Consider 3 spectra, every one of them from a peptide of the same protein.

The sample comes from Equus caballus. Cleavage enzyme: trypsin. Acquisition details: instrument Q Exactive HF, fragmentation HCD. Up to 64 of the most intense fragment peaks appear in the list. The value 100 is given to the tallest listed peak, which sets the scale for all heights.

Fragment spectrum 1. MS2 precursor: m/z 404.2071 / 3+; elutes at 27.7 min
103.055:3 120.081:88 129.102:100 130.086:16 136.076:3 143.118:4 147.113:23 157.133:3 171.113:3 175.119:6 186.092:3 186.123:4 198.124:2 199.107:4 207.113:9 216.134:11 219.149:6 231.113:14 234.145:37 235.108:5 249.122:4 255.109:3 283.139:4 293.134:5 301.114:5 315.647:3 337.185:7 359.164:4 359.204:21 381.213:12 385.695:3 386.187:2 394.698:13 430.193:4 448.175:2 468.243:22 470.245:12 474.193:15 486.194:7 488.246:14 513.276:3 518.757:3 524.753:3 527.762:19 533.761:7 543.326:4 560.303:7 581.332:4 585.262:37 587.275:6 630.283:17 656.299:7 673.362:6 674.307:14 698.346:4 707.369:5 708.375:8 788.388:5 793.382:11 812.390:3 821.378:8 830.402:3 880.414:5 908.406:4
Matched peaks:
ion	m/z
y1	147.113
y2	234.145
y3	381.213
y4	468.243
y5	581.332
y8²⁺	470.245
y9²⁺	527.762
b5	630.283
b5²⁺	315.647
b7	830.402
y1-NH3	130.086
y2-H2O	216.134
y9-H2O²⁺	518.757
b4-H2O²⁺	249.122
b7-H2O	812.390
a1	129.102
int SF-CO	207.113
int SF	235.108
int DRS	359.164
int DRSD	474.193
immonium F	120.081
Proposed peptide: (+57.02)-VDRSDLSFSK
Reliability: 85%
Next best: none close

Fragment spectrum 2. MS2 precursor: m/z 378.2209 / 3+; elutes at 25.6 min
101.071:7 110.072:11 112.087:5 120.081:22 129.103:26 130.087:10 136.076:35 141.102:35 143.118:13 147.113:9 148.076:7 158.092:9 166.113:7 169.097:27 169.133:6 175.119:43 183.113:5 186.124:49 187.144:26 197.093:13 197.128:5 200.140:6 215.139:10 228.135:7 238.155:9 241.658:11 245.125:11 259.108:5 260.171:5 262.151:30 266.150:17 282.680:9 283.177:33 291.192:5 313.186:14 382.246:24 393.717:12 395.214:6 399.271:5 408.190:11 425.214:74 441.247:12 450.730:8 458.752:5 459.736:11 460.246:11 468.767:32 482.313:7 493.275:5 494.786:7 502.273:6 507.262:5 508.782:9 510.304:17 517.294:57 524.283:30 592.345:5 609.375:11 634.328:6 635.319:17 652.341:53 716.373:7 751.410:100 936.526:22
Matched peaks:
ion	m/z
y1	175.119
y2	262.151
y3	425.214
y4	524.283
y5	652.341
y6	751.410
y7	936.526
y7²⁺	468.767
y8²⁺	517.294
b2	197.128
b3	382.246
b5	609.375
y1-NH3	158.092
y2-NH3	245.125
y3-NH3	408.190
y4-NH3	507.262
y5-H2O	634.328
y5-NH3	635.319
y8-NH3²⁺	508.782
b3-NH3²⁺	183.113
b5-NH3	592.345
a2	169.133
int VQ-CO	200.140
int VQ	228.135
int PK(+57.02)	283.177
int PK(+57.02)VQ	510.304
immonium Q	101.071
immonium R-NH3	112.087
immonium Y	136.076
Proposed peptide: VPK(+57.02)VQVYSR
Reliability: 90%
Next best: none close

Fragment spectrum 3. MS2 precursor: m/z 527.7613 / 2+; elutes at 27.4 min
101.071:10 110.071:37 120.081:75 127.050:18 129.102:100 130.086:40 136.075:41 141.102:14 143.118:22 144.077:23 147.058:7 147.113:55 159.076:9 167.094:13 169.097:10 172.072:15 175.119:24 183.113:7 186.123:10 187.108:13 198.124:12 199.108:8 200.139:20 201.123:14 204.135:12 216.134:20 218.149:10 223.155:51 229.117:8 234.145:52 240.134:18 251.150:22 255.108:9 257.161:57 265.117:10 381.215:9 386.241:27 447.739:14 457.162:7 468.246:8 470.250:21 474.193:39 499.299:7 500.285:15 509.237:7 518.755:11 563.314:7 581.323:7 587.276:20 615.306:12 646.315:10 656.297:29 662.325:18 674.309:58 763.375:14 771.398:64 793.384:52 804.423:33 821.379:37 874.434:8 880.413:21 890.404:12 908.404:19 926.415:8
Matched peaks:
ion	m/z
y1	147.113
y2	234.145
y3	381.215
y4	468.246
y5	581.323
y8²⁺	470.250
b4	474.193
b5	587.276
b6	674.309
b7	821.379
b8	908.404
y1-H2O	129.102
y1-NH3	130.086
y2-H2O	216.134
y5-H2O	563.314
b2-NH3	255.108
b4-NH3	457.162
b6-H2O	656.297
b8-H2O	890.404
a6	646.315
a7	793.384
a8	880.413
precursor-H2O²⁺	518.755
immonium F	120.081
Proposed peptide: DRSDLSFSK
Reliability: 99%
Next best: none close

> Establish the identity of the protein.
Beta-2-microglobulin (B2M, P30441).

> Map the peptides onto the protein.
VPKVQVYSR (24-32), VDRSDLSFSK (68-77), DRSDLSFSK (69-77).

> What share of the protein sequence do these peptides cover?
Sequence coverage: 19/118 residues, 16%.